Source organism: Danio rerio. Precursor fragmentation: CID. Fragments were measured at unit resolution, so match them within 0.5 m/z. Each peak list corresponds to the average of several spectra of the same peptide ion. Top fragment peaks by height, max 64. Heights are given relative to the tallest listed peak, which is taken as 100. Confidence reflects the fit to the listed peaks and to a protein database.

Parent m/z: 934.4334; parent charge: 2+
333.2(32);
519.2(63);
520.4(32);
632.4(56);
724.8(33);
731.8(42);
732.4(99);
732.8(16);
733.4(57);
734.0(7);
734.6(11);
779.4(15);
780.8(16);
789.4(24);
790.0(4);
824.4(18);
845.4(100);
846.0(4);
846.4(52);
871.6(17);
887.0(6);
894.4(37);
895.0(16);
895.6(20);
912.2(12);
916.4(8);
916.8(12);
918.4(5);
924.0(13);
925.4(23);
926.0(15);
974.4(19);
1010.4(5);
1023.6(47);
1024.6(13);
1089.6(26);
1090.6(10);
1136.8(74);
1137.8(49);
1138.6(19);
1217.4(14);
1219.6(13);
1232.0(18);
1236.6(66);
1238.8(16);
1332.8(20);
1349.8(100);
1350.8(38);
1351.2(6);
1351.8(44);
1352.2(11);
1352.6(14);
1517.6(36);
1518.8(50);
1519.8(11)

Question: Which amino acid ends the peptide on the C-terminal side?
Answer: K (lysine).

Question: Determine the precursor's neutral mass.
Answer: Neutral mass: 1866.852 Da; formula: (m/z − 1.00728) × 2.

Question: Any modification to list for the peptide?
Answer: Yes: cyclisation to pyroglutamate on Q1.

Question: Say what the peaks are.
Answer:
- y3+, 333.2
- y6+, 632.4
- y7+, 779.4
- y8+, 894.4
- y9+, 1023.6
- y10+, 1136.8
- y12+, 1349.8
- b4+, 519.2
- b6+, 732.4
- b7+, 845.4
- b8+, 974.4
- b9+, 1089.6
- b10+, 1236.6
- b10-NH3+, 1219.6
- parent-H2O++, 925.4
- y9+ isotope, 1024.6
- b9+ isotope, 1090.6
- y10+ isotope, 1137.8
- y12+ isotope, 1350.8

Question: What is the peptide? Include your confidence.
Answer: Q(pyro)EYDNVIEDFLSVGEK
Confidence: high, 99%
Runners-up: n/a

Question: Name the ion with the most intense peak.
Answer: At m/z 845.4 the ion is b7+, which denotes the first 7 residues (QEYDNVI), charge 1+.

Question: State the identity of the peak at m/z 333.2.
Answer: m/z 333.2 is labelled y3+, which refers to the last 3 residues (GEK), charge 1+.